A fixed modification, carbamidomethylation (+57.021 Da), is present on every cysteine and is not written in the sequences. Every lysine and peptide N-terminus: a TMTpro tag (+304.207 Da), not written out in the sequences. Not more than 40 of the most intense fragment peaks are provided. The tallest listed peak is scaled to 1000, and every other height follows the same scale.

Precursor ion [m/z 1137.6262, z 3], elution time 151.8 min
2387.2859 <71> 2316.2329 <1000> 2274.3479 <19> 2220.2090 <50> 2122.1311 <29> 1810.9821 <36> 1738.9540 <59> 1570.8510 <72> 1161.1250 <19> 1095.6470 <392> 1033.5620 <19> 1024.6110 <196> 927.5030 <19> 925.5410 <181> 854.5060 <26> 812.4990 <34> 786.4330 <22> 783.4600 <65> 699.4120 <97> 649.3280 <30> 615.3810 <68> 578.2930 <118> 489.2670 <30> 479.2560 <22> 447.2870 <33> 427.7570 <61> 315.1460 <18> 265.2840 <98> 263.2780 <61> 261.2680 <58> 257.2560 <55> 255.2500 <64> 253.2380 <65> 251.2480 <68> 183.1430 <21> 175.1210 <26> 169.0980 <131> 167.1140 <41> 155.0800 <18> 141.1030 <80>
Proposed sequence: AAPAPAAAVAPPGPSAAPAPAAGVFTDIPISNIR (confidence 90%)
Monoisotopic mass: 3409.8683 Da
Mass error: -3.4 ppm
Share of listed intensity explained: 72%
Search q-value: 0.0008
Species: Cricetulus griseus
Neutral mass: 3409.857 Da
Order not fixed by the main ion series: A1-A2, P3-A4, P5-A6, G13-A17, P18-A19, P20-D27, P29-I33
Matched peaks: 175.1210 = y1, 699.4120 = y6, 812.4990 = y7, 1570.8510 = y15, 1738.9540 = y17, 2122.1311 = y22, 2316.2329 = y24, 2387.2859 = y25, 447.2870 = b2, 615.3810 = b4, 783.4600 = b6, 854.5060 = b7, 925.5410 = b8, 1024.6110 = b9, 1095.6470 = b10, 141.1030 = int(AP-CO), 155.0800 = int(PG), 169.0980 = int(AP)

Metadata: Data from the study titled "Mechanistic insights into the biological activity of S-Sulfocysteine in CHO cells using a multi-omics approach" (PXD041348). Source species: Cricetulus griseus. Sample details: run type: fraction series; strain: CHO-K1 GS; material: cells; extract: tryptic peptides, high pH reversed-phase fraction; fraction: fraction 4. Proteins were cut into peptides with trypsin. Source instrument: timsTOF Pro.